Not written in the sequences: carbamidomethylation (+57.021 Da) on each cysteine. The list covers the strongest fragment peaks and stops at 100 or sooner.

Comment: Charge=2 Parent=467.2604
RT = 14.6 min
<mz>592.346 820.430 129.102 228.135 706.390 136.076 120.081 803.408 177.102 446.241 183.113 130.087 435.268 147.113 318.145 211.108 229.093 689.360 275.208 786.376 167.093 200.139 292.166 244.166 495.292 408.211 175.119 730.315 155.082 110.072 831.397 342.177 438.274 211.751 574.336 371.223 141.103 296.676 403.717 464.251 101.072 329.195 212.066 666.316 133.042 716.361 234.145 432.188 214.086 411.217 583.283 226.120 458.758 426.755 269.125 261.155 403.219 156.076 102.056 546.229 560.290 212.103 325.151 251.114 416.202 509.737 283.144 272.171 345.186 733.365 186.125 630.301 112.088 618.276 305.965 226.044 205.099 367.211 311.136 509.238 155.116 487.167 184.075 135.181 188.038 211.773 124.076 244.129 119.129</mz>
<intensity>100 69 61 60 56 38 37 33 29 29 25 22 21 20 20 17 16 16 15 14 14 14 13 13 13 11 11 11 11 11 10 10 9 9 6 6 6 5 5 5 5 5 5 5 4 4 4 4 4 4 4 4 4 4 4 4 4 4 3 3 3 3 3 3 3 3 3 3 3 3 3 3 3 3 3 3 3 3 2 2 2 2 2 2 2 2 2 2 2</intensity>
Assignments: y1 = 147.11; y2 = 275.21; y3 = 438.27; y4 = 495.29; y5 = 592.35; y5^2 = 296.68; y6 = 706.39; y7 = 820.43; b2 = 228.14; b3 = 342.18; y1-H2O = 129.10; y1-NH3 = 130.09; y6-NH3 = 689.36; y6-NH3^2 = 345.19; y7-NH3 = 803.41; b2-NH3 = 211.11; b3-NH3 = 325.15; a2 = 200.14; internal-PG = 155.08; internal-NP = 212.10; internal-NN = 229.09; internal-NPG = 269.13; internal-YK = 292.17; internal-PGY = 318.15; internal-NPGY = 432.19; internal-PGYK = 446.24; immonium Y = 136.08
Putative peptide: INNPGYKK, probability 0.99
Mods: none | Elemental formula: C42H68N12O12 | Calculated mass: 932.5080 Da | Precursor error: -1.8 ppm | Intensity explained: 63% | Species: Clostridioides difficile | Order not shown by the fragments: none

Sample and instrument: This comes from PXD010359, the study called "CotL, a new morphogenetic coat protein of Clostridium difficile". The analysed material came from Clostridioides difficile 630. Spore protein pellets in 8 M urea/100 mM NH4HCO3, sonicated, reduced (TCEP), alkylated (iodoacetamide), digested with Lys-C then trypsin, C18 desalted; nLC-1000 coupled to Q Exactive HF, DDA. The digestion used trypsin. These are HCD spectra acquired on Q Exactive HF.